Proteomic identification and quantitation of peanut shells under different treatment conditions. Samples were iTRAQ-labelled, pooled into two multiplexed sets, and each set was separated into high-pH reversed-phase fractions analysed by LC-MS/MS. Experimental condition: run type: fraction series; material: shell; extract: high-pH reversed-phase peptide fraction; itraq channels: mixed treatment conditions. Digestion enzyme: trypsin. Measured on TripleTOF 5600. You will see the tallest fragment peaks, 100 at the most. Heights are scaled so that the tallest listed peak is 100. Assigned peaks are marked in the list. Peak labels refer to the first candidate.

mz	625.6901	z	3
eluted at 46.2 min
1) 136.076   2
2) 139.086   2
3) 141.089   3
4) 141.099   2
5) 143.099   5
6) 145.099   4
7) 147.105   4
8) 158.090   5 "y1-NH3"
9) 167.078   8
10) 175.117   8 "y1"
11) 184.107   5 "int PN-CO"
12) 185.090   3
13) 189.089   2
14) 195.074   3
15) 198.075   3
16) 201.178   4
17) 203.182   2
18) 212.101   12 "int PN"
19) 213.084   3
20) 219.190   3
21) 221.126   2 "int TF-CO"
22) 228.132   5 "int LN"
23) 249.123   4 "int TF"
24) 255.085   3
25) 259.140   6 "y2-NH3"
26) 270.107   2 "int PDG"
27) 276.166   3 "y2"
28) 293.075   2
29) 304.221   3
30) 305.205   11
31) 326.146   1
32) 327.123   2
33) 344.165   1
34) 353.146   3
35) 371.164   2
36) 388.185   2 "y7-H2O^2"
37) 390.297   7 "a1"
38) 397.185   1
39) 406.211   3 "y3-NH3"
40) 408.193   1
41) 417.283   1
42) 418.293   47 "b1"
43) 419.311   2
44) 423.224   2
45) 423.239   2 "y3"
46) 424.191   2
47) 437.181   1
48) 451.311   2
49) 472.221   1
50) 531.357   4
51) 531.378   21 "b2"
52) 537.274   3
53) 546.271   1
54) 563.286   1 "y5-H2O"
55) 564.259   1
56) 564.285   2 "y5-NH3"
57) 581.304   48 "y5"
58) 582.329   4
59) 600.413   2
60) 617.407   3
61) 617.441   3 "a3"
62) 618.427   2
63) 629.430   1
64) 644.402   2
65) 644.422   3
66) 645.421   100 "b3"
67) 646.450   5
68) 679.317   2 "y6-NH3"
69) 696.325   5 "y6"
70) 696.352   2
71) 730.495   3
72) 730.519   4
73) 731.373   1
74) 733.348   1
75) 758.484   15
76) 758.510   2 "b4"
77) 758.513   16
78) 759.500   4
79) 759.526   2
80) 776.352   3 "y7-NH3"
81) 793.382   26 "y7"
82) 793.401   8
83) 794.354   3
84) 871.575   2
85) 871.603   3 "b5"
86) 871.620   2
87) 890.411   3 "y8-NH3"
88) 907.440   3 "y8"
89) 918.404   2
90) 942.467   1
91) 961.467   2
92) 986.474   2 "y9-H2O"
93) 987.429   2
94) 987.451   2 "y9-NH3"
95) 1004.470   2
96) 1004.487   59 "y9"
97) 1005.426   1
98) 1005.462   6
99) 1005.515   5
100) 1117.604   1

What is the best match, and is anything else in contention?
{"[iTRAQ8plex]-ILNIIPNPDGTFTR": 0.99}

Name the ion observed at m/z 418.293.
The peak at m/z 418.293 is the ion b1, which here means the first residue (I), charge 1+.

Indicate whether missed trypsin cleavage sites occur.
It has none.

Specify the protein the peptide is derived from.
Alpha/beta hydrolase fold-3 domain-containing protein (Ahy_B09g100189, A0A444XW04), residues 52 to 65; the same sequence is also encoded elsewhere (other genes: 1).